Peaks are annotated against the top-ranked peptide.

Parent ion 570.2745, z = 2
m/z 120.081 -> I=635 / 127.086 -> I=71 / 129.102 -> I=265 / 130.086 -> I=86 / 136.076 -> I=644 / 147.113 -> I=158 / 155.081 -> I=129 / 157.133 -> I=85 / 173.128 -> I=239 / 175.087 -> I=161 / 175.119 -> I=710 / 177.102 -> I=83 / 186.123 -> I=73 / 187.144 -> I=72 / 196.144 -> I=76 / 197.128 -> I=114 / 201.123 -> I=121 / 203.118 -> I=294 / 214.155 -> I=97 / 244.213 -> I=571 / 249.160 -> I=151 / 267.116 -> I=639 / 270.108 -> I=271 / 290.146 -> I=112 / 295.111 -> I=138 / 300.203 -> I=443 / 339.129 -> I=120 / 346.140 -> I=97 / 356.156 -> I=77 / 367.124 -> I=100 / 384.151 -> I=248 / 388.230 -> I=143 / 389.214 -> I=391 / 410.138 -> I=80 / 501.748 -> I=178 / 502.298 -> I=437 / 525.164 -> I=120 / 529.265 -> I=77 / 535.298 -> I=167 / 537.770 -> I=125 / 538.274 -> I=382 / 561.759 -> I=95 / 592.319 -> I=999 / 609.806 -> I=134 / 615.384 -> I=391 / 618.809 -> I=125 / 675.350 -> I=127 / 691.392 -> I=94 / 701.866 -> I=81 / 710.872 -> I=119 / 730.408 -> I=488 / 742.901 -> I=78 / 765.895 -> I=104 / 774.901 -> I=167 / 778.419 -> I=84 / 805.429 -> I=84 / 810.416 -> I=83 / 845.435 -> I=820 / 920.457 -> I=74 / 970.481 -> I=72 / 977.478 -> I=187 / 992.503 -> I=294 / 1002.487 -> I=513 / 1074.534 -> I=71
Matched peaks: y1 (175.119); y2 (290.146); y3 (389.214); y4 (502.298); y5 (615.384); y6 (730.408); y7 (845.435); y8 (992.503); b2 (295.111); b3 (410.138); b4 (525.164); b3-CH4SO (346.140); a2 (267.116); precursor-CH4SO^2 (538.274); precursor-NH3^2 (561.759); Imm-F (120.081)
What it could be:
1. M(+15.99)FDDLIVDR, probability 99%
Chemical formula: C49H78N12O17S
Theoretical neutral mass: 1138.5329 Da
Precursor mass error: +1.4 ppm
Explained intensity: 40%
Cleavages seen: 8 of 8
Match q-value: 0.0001
Protein's organism: Entamoeba histolytica
Observed mass: 1138.534 Da
Order taken from the database: none

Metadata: Species sampled: Entamoeba histolytica HM-1:IMSS. Sample details: strain: HM-1:IMSS; material: trophozoites; genotype: empty vector (pEhEx-HA mock); treatment: DSP crosslinking; medium: BIS medium; extract: anti-HA co-immunoprecipitation eluate. Digestion of the proteins employed trypsin. Instrument = Orbitrap Fusion Lumos.